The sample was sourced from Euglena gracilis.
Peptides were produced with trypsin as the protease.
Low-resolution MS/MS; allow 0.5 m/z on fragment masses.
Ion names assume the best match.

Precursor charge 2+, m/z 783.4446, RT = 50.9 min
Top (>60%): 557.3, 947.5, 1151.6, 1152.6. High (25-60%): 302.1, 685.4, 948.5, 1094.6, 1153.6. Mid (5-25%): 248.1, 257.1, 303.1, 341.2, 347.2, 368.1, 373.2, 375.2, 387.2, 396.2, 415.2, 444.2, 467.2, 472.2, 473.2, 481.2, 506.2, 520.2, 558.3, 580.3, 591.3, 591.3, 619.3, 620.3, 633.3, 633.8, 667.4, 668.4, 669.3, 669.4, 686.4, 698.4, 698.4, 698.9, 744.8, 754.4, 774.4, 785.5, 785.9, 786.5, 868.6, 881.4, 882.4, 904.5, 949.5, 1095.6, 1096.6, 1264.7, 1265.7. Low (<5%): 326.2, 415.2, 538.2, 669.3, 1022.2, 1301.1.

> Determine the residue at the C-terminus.
That is lysine (K).

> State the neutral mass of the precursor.
From (m/z − 1.00728) × 2 we get 1564.875 Da.

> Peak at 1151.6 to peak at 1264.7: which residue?
With a residue mass of 113.1, leucine or isoleucine (L/I) matches the gap of 113.1.

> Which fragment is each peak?
y2 +TK 248.1, y3 +V 347.2, y5 +PL 557.3, y6 +Q 685.4, y8 +YV 947.5, y9 +F 1094.6, y10 +G 1151.6, y11 +L 1264.7, y12++ +M 698.4, b3 +VAM 302.1, b4 +L 415.2, b5 +G 472.2, b6 +F 619.3, b8 +YV 881.4, y6-H2O 667.4, y6-NH3 668.4, a4 387.2, a5 444.2, a6 591.3, a7 754.4, precursor-H2O++ 774.4, y5 M+1 558.3, y6-NH3 M+1 669.3, y6 M+1 686.4, b8 M+1 882.4, y8 M+1 948.5, y9 M+1 1095.6, y10 M+1 1152.6, y11 M+1 1265.7

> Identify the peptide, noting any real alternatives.
VAMLGFYVQPLVTK
Confidence in the match: secure

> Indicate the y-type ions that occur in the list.
y2, y3, y5, y6, y8, y9, y10, y11 and y12.

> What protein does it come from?
Light harvesting chlorophyll a /b binding protein of PSII (LHCPII, Q39725), residues 310 to 323 (other genes whose proteins hold it: 3).

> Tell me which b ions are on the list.
b3, b4, b5, b6 and b8.